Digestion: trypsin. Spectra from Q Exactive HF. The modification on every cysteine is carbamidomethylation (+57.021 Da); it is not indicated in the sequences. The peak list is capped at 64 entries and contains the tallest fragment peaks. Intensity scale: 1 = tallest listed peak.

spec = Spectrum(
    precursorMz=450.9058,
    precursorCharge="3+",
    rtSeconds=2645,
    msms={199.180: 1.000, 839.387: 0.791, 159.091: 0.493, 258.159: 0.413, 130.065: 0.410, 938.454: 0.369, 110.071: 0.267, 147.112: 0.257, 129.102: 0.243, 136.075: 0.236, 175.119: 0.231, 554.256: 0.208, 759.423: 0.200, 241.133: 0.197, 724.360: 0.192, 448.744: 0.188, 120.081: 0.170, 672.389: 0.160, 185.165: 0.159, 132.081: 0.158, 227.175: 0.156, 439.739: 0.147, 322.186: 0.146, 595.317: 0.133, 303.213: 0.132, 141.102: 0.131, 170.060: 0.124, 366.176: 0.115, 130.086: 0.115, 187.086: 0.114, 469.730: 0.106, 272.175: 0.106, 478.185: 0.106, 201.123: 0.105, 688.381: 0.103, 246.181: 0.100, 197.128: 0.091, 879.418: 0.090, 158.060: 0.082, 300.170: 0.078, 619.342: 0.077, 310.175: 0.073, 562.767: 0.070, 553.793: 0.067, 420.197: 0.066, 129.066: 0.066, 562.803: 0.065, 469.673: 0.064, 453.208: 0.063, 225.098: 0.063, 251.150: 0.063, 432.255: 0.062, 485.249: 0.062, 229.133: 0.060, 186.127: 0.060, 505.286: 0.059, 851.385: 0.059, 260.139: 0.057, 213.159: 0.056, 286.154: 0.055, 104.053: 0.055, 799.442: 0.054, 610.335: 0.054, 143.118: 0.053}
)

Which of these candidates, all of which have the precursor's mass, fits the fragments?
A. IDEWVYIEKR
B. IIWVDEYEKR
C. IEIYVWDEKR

B
In terms of matched b and y ions, the counts are 3 for A, 11 for B and 3 for C.

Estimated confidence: very strong, 99%
Ion assignments:
- 175.119: y1
- 303.213: y2
- 432.255: y3
- 595.317: y4
- 724.360: y5
- 839.387: y6
- 420.197: y6^2
- 938.454: y7
- 469.730: y7^2
- 562.767: y8^2
- 227.175: b2
- 554.256: y8-NH3^2
- 199.180: a2
- 258.159: int. WV-CO
- 272.175: int. IW-CO
- 286.154: int. WV
- 300.170: int. IW
- 136.075: immonium Y
- 159.091: immonium W